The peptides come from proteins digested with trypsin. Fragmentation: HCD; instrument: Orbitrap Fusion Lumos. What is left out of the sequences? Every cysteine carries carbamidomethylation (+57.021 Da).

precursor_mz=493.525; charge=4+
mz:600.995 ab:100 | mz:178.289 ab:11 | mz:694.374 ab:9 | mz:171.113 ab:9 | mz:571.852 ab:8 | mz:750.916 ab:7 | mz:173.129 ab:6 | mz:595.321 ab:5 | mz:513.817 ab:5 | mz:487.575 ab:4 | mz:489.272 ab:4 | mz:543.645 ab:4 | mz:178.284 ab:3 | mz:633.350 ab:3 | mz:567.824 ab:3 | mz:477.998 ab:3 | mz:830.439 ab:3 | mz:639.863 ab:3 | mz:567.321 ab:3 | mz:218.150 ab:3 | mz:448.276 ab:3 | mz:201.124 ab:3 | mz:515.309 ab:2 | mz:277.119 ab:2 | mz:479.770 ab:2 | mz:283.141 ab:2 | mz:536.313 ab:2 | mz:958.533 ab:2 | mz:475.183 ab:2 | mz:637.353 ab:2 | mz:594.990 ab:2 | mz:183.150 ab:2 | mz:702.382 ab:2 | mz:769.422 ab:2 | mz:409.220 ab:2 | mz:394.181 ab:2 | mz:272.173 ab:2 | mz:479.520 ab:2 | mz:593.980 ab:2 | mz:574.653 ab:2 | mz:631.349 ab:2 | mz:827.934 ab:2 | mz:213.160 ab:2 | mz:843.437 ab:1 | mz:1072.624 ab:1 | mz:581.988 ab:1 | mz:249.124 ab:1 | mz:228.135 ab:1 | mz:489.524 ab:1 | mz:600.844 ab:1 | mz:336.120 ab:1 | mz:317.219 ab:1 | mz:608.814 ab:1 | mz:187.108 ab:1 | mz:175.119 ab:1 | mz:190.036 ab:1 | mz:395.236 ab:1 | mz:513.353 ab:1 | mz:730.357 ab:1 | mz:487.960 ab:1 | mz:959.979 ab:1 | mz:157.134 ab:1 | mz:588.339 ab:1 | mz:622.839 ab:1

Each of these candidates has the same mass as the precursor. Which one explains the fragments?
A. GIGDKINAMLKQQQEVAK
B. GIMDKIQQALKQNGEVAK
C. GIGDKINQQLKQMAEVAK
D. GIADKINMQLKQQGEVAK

The answer is A.

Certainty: 0.99
Identified fragments: 171.113 [b2]; 201.124 [y2-NH3]; 218.150 [y2]; 228.135 [b3]; 317.219 [y3]; 479.770 [y8++]; 489.272 [prec-NH3++++]; 489.524 [prec-NH3++++ 13C]; 536.313 [y9++]; 543.645 [y14+++]; 567.321 [b6-NH3]; 581.988 [y15+++]; 600.995 [y16+++]; 637.353 [y11++]; 694.374 [y12++]; 702.382 [y6]; 750.916 [y13++]; 769.422 [b8]; 827.934 [b15++]; 830.439 [y7]; 958.533 [y8]